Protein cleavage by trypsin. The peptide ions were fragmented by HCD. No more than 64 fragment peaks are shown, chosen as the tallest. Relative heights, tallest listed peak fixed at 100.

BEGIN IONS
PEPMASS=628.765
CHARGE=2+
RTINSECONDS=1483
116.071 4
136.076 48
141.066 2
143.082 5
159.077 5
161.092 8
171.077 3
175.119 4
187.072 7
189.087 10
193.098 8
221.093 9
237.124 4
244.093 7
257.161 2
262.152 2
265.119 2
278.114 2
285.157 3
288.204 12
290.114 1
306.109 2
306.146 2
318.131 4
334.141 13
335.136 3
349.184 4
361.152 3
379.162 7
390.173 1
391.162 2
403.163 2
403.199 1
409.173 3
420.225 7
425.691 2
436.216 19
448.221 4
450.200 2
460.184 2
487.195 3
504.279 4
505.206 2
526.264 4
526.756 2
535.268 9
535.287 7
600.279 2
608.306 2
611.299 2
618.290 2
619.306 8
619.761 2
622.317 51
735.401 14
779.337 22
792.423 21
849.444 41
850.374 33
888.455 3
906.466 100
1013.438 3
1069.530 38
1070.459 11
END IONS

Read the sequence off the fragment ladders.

Precursor m/z = 628.765, charge = 2+, neutral mass = 1255.515 Da.

y series, C-terminal residue first, counted from water plus a proton (19.018):
y1 175.119: +156.101 = R
y2 288.204: +113.085 = L/I
y4 504.279: +216.075 = a gap that fits D + T, or E + S (order open)
y5 619.306: +115.027 = D
y6 779.337: +160.031 = C(+57.02)
y7 850.374: +71.037 = A
y8 1013.438: +163.064 = Y
y9 1070.459: +57.021 = G
The whole peptide (MH+) lies 186.06 above the last y ion, matching a gap that fits W, or A + D, or E + G (order open)

b ions, from the N-terminus, starting at a proton (1.007):
b? 187.072: +186.065 = a gap that fits W, or A + D, or E + G (order open)
b? 244.093: +57.021 = G

Putting the steps together: <186.065>GYAC[Carbamidomethyl]D<216.075>LR. This is not a full sequence. L is written for L/I.

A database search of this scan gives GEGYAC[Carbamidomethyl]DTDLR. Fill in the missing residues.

The gap of 186.065 is GE, calculated 186.064.
The gap of 216.075 is TD, calculated 216.075.
Calculated mass 1255.514 Da; observed 1255.515 Da.

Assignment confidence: confident
Fragment matches:
  136.076 imm(Y)
  159.077 a2
  175.119 y1
  187.072 b2
  244.093 b3
  288.204 y2
  390.173 y6^2+
  425.691 y7^2+
  460.184 b5-H2O
  504.279 y4
  619.306 y5
  619.761 p-H2O^2+
  779.337 y6
  850.374 y7
  1013.438 y8
  1070.459 y9